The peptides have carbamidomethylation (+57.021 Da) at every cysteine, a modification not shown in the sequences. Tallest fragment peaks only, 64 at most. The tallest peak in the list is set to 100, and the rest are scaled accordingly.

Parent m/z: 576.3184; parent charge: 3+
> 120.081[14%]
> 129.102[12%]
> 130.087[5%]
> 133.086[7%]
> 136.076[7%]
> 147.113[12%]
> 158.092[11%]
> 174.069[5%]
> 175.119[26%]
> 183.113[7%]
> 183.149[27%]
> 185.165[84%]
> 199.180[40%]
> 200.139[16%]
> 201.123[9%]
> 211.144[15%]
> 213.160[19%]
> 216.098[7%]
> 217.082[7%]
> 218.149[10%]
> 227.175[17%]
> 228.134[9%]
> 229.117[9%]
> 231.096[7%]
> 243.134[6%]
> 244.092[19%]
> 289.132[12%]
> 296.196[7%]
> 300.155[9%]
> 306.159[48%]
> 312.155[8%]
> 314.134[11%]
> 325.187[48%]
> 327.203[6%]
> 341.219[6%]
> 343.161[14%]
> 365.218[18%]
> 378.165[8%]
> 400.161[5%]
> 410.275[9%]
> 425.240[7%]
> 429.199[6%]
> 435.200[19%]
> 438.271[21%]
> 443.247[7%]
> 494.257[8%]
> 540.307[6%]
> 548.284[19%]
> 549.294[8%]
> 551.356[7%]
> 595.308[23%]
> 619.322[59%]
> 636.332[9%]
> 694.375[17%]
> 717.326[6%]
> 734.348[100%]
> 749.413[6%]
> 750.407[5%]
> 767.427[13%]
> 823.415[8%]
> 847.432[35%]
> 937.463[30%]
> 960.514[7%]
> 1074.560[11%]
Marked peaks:
175.12 → y1 +R
306.16 → y2 +M
435.20 → y3 +E
548.28 → y4 +L
619.32 → y5 +A
734.35 → y6 +D
847.43 → y7 +I
960.51 → y8 +I
1074.56 → y9 +N
227.18 → b2 +LL
443.25 → b4 +SE
767.43 → b7 +PIN
158.09 → y1-NH3
289.13 → y2-NH3
717.33 → y6-NH3
296.20 → b3-H2O
425.24 → b4-H2O
749.41 → b7-H2O
750.41 → b7-NH3
199.18 → a2
183.11 → internal-LS-H2O
183.15 → internal-PI-CO
200.14 → internal-IN-CO
201.12 → internal-LS
211.14 → internal-PI
217.08 → internal-SE
228.13 → internal-IN
229.12 → internal-ID
243.13 → internal-LE
300.16 → internal-IDA
314.13 → internal-SEP
325.19 → internal-PIN
341.22 → internal-INI
429.20 → internal-DALE
438.27 → internal-PINI
551.36 → internal-PINII
Rank 1: LLSEPINIIDALEMR
Confidence: 0.99
Could also be: none
Molecular formula: C76H131N19O24S
Precursor mass error: -0.1 ppm
Explained intensity: 63%
From protein: Apolipoprotein B-100 (APOB, P04114)
Protein positions: 2029-2043
Organism: Homo sapiens
Measured neutral mass: 1725.933 Da
Order taken from the database: S3-E4, P5-I6

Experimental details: Origin (species): Homo sapiens. The study maps proteome changes in primary human peripheral blood mononuclear cells upon inflammatory stimulation and subsequent dexamethasone treatment. This dataset holds the secreted proteins (supernatant) of untreated control cells from three donors, each measured twice. Experimental condition: material: peripheral blood mononuclear cell culture supernatant; treatment: untreated control; extract: secreted proteins; method: Q Exactive shotgun proteomics. The technique used to fragment the peptides was HCD.